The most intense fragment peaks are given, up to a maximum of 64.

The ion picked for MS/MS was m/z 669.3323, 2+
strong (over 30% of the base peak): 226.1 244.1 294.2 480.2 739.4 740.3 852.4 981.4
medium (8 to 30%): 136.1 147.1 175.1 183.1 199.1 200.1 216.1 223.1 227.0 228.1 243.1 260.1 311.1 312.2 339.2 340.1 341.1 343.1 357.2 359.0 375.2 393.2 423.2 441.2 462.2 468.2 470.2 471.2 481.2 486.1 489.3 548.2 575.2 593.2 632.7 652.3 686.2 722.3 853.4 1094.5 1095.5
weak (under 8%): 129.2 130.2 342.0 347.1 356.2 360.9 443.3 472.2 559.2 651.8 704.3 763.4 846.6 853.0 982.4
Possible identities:
1) ENLEISYNDLK [99%]
Modified residues: none
Molecular formula: C58H92N14O22
Calculated mass: 1336.6511 Da
Error: -0.8 ppm
Share of listed intensity explained: 55%
Backbone bonds with an ion: 9 of 10
From protein: AMP-dependent synthetase and ligase (Tery_2109, Q113H9)
Location: 845-855
Neutral mass: 1336.650 Da
Residues the ladder does not order: E1-N2
Explained peaks:
130.2	y1-NH3
136.1	Y immonium
147.1	y1
216.1	a2
226.1	b2-H2O
243.1	y2-NH3
244.1	b2
260.1	y2
339.2	b3-H2O
357.2	b3
375.2	y3
468.2	b4-H2O
486.1	b4
489.3	y4
652.3	y5
722.3	y6-NH3
739.4	y6
740.3	y6 M+1
852.4	y7
981.4	y8
982.4	y8 M+1
1094.5	y9
1095.5	y9 M+1

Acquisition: This one is from Trichodesmium erythraeum IMS101. Digestion protease: trypsin. Acquisition was done on Orbitrap Fusion. Low-resolution MS/MS; allow 0.5 m/z on fragment masses.